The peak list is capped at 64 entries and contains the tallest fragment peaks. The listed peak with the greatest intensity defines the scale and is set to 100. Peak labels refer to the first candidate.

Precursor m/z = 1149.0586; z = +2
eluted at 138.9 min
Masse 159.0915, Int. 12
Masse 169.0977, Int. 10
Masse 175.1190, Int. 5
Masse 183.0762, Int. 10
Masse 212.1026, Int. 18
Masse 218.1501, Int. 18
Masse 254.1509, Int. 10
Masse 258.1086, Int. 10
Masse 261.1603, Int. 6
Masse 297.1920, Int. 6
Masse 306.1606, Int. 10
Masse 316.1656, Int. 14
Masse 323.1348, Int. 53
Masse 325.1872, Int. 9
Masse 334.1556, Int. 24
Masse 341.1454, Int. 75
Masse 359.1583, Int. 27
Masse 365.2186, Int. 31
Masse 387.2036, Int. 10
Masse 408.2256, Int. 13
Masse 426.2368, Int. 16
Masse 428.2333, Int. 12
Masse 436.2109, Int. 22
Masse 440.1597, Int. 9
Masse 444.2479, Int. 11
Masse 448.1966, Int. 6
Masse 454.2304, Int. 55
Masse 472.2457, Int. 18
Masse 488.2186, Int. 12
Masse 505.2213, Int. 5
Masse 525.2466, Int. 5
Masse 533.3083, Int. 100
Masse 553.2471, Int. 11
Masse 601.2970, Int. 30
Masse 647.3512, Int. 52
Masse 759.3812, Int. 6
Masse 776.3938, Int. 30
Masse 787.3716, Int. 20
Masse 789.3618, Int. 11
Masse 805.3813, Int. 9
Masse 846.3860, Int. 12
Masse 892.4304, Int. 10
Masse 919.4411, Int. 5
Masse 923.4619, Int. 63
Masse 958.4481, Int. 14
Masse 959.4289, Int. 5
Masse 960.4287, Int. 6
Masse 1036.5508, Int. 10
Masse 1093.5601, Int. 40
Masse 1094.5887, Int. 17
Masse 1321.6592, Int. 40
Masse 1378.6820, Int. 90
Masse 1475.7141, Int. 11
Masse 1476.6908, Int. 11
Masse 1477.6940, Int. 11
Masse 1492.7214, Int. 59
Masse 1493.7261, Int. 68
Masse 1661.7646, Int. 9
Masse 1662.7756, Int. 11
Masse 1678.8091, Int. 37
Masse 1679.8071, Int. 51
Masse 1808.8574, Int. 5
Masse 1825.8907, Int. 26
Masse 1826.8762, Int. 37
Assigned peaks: 533.3083 [y5]; 1378.6820 [y13]; 341.1454 [b4-H2O]; 1493.7261 [y14 iso1]; 923.4619 [y8]; 1492.7214 [y14]; 454.2304 [b5-H2O]; 647.3512 [y6]; 1679.8071 [y15 iso1]; 1093.5601 [y10]; 1321.6592 [y12]; 1678.8091 [y15]; 365.2186 [y3]; 601.2970 [b6-H2O]; 776.3938 [y7]; 359.1583 [b4]; 1825.8907 [y16]; 334.1556 [internal FW]; 787.3716 [b7-H2O]; 218.1501 [y2]; 472.2457 [b5]; 212.1026 [internal NP]; 316.1656 [internal PAF]; 958.4481 [b9-H2O]; 159.0915 [imm(W)]; 1475.7141 [y14-NH3]; 444.2479 [a5]; 1662.7756 [y15-NH3 iso1]; 306.1606 [internal FW-CO]; 258.1086 [b3]; 1036.5508 [y9]; 183.0762 [b2-H2O]; 387.2036 [internal PAFA]; 169.0977 [internal PA]; 805.3813 [b7]; 1661.7646 [y15-NH3]; 261.1603 [internal IF]; 960.4287 [b9-NH3 iso1]; 448.1966 [internal FWN]; 919.4411 [b8]; 1808.8574 [y16-NH3]; 959.4289 [b9-NH3]; 505.2213 [internal FWNG]
Ranked matches:
1. EAGTIFWNGPMGIFENPAFAK (confidence 0.99)
Mods: none; Theoretical neutral mass: 2296.0987 Da; Mass error: +1.7 ppm; Explained intensity: 80%; Taxon: Bdellovibrio bacteriovorus

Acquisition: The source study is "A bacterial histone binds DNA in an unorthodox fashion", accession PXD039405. Conditions of this sample: organism: Bdellovibrio bacteriovorus; material: cells; extract: whole cell extract; method: Q Exactive, HCD, 120 min gradient. For digestion, trypsin was used. Ion dissociation was performed by HCD.